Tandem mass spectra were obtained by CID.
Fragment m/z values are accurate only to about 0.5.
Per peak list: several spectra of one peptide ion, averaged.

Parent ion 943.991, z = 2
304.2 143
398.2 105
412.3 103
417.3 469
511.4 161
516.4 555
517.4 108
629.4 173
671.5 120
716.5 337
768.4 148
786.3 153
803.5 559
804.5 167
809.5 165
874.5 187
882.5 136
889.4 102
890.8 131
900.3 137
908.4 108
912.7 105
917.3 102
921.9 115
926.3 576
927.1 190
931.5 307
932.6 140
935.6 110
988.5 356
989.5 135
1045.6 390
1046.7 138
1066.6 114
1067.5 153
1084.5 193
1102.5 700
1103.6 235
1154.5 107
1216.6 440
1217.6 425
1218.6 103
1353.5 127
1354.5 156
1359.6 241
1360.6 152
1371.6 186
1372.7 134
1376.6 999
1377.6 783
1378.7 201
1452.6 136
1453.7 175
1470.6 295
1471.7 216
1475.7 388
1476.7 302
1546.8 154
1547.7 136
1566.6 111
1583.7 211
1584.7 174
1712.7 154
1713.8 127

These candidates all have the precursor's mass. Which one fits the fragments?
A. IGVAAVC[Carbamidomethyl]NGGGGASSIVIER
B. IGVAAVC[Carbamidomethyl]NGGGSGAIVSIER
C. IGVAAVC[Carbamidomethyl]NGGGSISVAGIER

A, which is IGVAAVC[Carbamidomethyl]NGGGGASSIVIER. Matched ions (b and y): 24 for A, 18 for B and 17 for C.

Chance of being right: 99%
What each peak is: [(304.2, "y2"), (412.3, "b5"), (417.3, "y3"), (511.4, "b6"), (516.4, "y4"), (517.4, "y4 isotope"), (629.4, "y5"), (671.5, "b7"), (716.5, "y6"), (768.4, "b8-NH3"), (803.5, "y7"), (804.5, "y7 isotope"), (809.5, "y17 2+"), (874.5, "y8"), (882.5, "b10-NH3"), (931.5, "y9"), (932.6, "y9 isotope"), (988.5, "y10"), (989.5, "y10 isotope"), (1045.6, "y11"), (1046.7, "y11 isotope"), (1066.6, "b13-H2O"), (1067.5, "b13-NH3"), (1084.5, "b13"), (1102.5, "y12"), (1103.6, "y12 isotope"), (1154.5, "b14-NH3"), (1216.6, "y13"), (1217.6, "y13 isotope"), (1353.5, "b16-H2O"), (1354.5, "b16-NH3"), (1359.6, "y14-NH3"), (1360.6, "y14-NH3 isotope"), (1371.6, "b16"), (1372.7, "b16 isotope"), (1376.6, "y14"), (1377.6, "y14 isotope"), (1452.6, "b17-H2O"), (1453.7, "b17-NH3"), (1470.6, "b17"), (1471.7, "b17 isotope"), (1475.7, "y15"), (1476.7, "y15 isotope"), (1546.8, "y16"), (1547.7, "y16 isotope"), (1583.7, "b18"), (1584.7, "b18 isotope"), (1712.7, "b19"), (1713.8, "b19 isotope")]